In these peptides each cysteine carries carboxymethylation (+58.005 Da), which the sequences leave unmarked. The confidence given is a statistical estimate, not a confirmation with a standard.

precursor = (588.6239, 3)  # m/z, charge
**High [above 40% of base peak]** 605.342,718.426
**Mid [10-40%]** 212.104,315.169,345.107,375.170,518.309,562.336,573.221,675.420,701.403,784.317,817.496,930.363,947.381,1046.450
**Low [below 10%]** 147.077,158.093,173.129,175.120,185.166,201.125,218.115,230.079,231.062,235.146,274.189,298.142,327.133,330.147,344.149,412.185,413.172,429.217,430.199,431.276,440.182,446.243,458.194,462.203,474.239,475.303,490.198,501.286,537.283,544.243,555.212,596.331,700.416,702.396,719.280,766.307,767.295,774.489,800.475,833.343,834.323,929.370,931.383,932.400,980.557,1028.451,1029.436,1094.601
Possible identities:
1. GGDDLDPNYVLSSR[Deamidated]VR - 90%
Modifications: citrullination on R14; Chemical formula: C74H118N22O28; Monoisotopic mass: 1762.8486 Da; Error: +0.7 ppm; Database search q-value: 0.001; Precursor neutral mass: 1762.850 Da
Fragment assignments: 718.426 [y6]; 605.342 [y5]; 947.381 [b9]; 784.317 [b8]; 817.496 [y7]; 518.309 [y4]; 375.170 [internal PNY]; 212.104 [internal PN]; 701.403 [y6-NH3]; 1046.450 [b10]; 573.221 [b6]; 930.363 [b9-NH3]; 345.107 [b4]; 175.120 [y1]; 274.189 [y2]; 980.557 [y8]; 230.079 [b3]; 430.199 [a5]; 458.194 [b5]; 490.198 [internal DPNY]; 201.125 [internal LS]; 474.239 [internal PNYV]; 555.212 [b6-H2O]; 767.295 [b8-NH3]; 700.416 [y6-H2O]; 929.370 [b9-H2O]; 327.133 [internal DPN]; 431.276 [y3]; 800.475 [y7-NH3]; 766.307 [b8-H2O]; 501.286 [y4-NH3]; 173.129 [internal LS-CO]; 1094.601 [y9]; 158.093 [y1-NH3]; 596.331 [y10 2+]; 231.062 [internal DD]; 440.182 [b5-H2O]; 344.149 [internal DDL]

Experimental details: Material from Sus scrofa was analysed. The sample: material: vocal fold; treatment: decellularized. Protein digestion was performed with trypsin. MS/MS acquired on Orbitrap Fusion.